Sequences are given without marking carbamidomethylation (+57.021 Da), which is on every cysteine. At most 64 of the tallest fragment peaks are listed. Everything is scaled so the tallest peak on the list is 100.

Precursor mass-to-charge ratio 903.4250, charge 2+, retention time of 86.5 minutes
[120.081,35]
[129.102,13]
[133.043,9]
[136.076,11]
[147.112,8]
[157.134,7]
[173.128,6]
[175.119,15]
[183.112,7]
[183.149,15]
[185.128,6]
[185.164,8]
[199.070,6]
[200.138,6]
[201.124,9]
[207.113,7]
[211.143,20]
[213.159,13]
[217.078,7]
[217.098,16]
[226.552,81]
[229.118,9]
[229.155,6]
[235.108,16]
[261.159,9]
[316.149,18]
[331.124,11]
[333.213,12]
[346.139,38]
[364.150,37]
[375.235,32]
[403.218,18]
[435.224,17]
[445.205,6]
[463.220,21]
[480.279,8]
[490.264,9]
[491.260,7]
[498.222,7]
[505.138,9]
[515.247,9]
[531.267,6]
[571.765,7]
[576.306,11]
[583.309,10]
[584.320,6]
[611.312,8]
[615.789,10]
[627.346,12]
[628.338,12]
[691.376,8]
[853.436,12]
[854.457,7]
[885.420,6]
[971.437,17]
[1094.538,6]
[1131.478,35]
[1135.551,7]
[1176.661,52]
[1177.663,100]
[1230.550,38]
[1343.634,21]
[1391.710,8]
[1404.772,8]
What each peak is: {"Imm-F": 120.08, "y1-H2O": 129.10, "Imm-C(cam)": 133.04, "y1": 147.11, "a2": 207.11, "b2-H2O": 217.10, "y2-NH3": 229.16, "b2": 235.11, "SEV internal": 316.15, "y3": 333.21, "b3-H2O": 346.14, "b3": 364.15, "a4": 435.22, "b4-H2O": 445.21, "b4": 463.22, "y4": 480.28, "CNDD internal": 505.14, "b5": 576.31, "y5": 627.35, "y8": 971.44, "y9": 1131.48, "y10": 1230.55, "y11": 1343.63}
Sequence: FSEVIVCNDDFFSVK (confident)
PTMs: only the fixed ones
Molecular formula: C82H120N18O26S
Cleavages seen: 10 of 14
Source protein: Glycosyl transferase (Ferpe_0112, H9U9T0)
Position in protein: 179-193
Measured neutral mass: 1804.835 Da

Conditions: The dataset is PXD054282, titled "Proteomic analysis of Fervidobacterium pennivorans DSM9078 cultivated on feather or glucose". The biological source of the sample is Fervidobacterium pennivorans DSM 9078. The protease used was trypsin. MS/MS acquired on Orbitrap Exploris 480.